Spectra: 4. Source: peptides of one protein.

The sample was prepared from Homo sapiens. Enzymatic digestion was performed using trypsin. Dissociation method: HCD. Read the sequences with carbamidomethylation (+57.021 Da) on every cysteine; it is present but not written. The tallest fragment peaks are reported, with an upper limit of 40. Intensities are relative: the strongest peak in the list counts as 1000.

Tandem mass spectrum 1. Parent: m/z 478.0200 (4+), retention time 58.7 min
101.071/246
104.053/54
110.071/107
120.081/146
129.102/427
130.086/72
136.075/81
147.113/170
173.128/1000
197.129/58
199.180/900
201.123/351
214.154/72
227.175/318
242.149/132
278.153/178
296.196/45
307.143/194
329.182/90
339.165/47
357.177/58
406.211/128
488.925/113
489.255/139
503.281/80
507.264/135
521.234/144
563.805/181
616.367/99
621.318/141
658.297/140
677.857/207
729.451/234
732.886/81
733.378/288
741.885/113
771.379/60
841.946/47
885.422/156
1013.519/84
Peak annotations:
  147.113 y1
  307.143 y2
  406.211 y3
  521.234 y4
  658.297 y5
  771.379 y6
  885.422 y7
  1013.519 y8
  507.264 y8^2
  563.805 y9^2
  621.318 y10^2
  677.857 y11^2
  741.885 y12^2
  841.946 y14^2
  227.175 b2
  129.102 y1-18
  130.086 y1-17
  732.886 y12-18^2
  733.378 y12-17^2
  296.196 b3-18
  199.180 a2
  173.128 int LS-28
  201.123 int LS
  214.154 int LQ-28
  242.149 int LQ
  329.182 int SLQ
  357.177 int QLD
  101.071 immonium Q
  110.071 immonium H
Matches:
- LLSLQLDIKNLHDVCK [firm]

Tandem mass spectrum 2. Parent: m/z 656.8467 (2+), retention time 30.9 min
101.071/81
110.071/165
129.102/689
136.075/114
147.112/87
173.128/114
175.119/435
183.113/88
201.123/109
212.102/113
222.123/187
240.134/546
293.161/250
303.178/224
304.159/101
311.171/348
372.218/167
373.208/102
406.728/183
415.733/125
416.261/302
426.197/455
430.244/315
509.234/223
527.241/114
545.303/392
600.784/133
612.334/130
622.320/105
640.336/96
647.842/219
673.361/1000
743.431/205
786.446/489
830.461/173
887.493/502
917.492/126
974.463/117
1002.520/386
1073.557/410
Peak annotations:
  175.119 y1
  303.178 y2
  416.261 y3
  545.303 y4
  673.361 y5
  786.446 y6
  887.493 y7
  1002.520 y8
  1073.557 y9
  240.134 b2
  311.171 b3
  426.197 b4
  527.241 b5
  222.123 b2-18
  293.161 b3-18
  509.234 b5-18
  622.320 b6-18
  647.842 prec-18^2
  101.071 immonium Q
Matches:
- (pyro)-QKADTIQELQR [firm]

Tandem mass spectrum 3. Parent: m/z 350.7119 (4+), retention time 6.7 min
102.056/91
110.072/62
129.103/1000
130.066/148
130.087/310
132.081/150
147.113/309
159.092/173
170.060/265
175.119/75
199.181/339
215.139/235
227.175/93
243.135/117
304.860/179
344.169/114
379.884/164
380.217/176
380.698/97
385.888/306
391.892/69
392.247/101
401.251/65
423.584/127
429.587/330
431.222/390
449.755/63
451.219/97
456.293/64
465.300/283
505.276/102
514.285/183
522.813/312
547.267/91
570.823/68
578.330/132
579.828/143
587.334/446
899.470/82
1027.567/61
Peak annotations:
  147.113 y1
  401.251 y6^2
  465.300 y7^2
  522.813 y8^2
  587.334 y9^2
  391.892 y9^3
  429.587 y10^3
  227.175 b2
  129.103 y1-18
  130.087 y1-17
  392.247 y6-18^2
  456.293 y7-18^2
  578.330 y9-18^2
  199.181 a2
  102.056 immonium E
Matches:
- LLEDKREQLKK [firm]

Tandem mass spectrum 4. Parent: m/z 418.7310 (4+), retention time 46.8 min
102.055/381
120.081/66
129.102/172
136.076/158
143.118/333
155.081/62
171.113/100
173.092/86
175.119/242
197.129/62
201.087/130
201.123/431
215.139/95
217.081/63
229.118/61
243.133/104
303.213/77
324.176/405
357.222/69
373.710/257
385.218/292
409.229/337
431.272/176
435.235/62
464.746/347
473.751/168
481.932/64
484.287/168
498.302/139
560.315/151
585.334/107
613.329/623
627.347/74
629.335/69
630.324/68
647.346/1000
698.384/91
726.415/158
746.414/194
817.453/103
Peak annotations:
  175.119 y1
  303.213 y2
  431.272 y3
  560.315 y4
  647.346 y5
  324.176 y5^2
  746.414 y6
  373.710 y6^2
  817.453 y7
  409.229 y7^2
  473.751 y8^2
  481.932 y12^3
  229.118 b2
  385.218 b3
  484.287 b4
  613.329 b5
  726.415 b6
  629.335 y5-18
  630.324 y5-17
  464.746 y8-18^2
  201.123 a2
  357.222 a3
  585.334 a5
  143.118 int AV-28
  171.113 int AV
  173.092 int EA-28
  201.087 int EA
  215.139 int EL-28
  217.081 int SE
  243.133 int EL
  498.302 int LRVE
  102.055 immonium E
Matches:
- DLRVELEAVSEQKR [firm]

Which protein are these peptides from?
Polyamine-modulated factor 1-binding protein 1 (PMFBP1, Q8TBY8).

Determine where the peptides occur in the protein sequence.
LLSLQLDIKNLHDVCK (19-34), DLRVELEAVSEQKR (331-344), QKADTIQELQR (516-526), LLEDKREQLKK (615-625).

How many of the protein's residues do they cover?
In residues: 52 of 1007, or 5%.